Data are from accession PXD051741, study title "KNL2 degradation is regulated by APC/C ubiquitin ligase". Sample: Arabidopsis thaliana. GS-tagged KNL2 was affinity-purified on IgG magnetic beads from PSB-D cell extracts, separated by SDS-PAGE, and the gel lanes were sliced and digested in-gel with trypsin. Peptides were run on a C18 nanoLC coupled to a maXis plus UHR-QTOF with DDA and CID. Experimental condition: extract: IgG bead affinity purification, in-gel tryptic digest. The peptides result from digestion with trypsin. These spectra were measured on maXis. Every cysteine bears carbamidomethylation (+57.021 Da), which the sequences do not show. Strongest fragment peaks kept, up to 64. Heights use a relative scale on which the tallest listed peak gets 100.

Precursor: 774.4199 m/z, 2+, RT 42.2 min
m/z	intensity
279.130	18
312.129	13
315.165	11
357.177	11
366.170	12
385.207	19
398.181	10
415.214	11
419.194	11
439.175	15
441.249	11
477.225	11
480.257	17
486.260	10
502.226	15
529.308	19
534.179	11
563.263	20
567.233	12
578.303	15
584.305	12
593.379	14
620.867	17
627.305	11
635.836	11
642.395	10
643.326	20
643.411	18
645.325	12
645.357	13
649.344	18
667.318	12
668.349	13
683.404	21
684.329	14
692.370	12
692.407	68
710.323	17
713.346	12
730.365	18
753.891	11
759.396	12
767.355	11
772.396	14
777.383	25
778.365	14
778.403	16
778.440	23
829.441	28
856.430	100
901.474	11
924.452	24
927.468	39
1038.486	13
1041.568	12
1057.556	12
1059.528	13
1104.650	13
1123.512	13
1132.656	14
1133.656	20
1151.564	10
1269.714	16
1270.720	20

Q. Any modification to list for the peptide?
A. No, none.

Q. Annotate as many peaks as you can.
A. {"279.130": "y2", "398.181": "y3-18", "441.249": "internal PPVF", "563.263": "y4", "668.349": "y12^2", "692.407": "b7", "759.396": "y6", "856.430": "y7", "927.468": "y8", "1132.656": "b11", "1133.656": "b11 M+1", "1151.564": "y10", "1269.714": "b12", "1270.720": "b12 M+1"}

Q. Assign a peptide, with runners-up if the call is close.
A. LVLASHAPPVFHPY
Estimated confidence: secure, 99%

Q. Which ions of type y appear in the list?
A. y2, y4, y6, y7, y8, y10 and y12.